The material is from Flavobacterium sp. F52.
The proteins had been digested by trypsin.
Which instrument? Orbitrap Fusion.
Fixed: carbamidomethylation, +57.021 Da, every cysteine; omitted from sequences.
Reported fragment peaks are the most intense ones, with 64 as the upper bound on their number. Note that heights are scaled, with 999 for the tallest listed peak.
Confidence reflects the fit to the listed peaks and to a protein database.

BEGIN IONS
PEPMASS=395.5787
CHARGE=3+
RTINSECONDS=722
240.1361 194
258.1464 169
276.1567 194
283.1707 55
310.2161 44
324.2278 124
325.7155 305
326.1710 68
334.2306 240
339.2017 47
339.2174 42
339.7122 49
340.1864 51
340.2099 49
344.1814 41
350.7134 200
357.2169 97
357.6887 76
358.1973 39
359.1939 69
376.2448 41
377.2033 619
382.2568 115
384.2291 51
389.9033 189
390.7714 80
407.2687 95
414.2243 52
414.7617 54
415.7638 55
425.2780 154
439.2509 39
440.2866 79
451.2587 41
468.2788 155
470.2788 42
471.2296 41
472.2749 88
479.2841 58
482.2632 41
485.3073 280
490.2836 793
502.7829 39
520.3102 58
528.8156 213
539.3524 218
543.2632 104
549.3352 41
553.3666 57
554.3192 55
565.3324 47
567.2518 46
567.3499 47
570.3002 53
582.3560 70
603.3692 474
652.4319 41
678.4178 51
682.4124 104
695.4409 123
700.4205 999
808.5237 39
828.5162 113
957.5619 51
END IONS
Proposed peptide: KVEKPIITEK - 99%
PTMs: none | Chemical formula: C54H97N13O16 | Calculated mass: 1183.7176 Da | Error: -2.8 ppm | Cleavages seen: 8 of 9 | Residues the ladder does not order: E9-K10
Fragment ions: 276.1567: y2+, 377.2033: y3+, 490.2836: y4+, 603.3692: y5+, 700.4205: y6+, 350.7134: y6++, 828.5162: y7+, 414.7617: y7++, 957.5619: y8+, 479.2841: y8++, 528.8156: y9++, 357.2169: b3+, 485.3073: b4+, 582.3560: b5+, 695.4409: b6+, 808.5237: b7+, 258.1464: y2-H2O+, 359.1939: y3-H2O+, 472.2749: y4-H2O+, 682.4124: y6-H2O+, 470.2788: y8-H2O++, 520.3102: y9-NH3++, 339.2017: b3-H2O+, 340.1864: b3-NH3+, 468.2788: b4-NH3+, 565.3324: b5-NH3+, 283.1707: b5-NH3++, 678.4178: b6-NH3+, 339.2174: b6-H2O++, 339.7122: b6-NH3++, 389.9033: precursor-NH3+++, 324.2278: internal-PII, 326.1710: internal-ITE-H2O, 344.1814: internal-ITE, 554.3192: internal-PIITE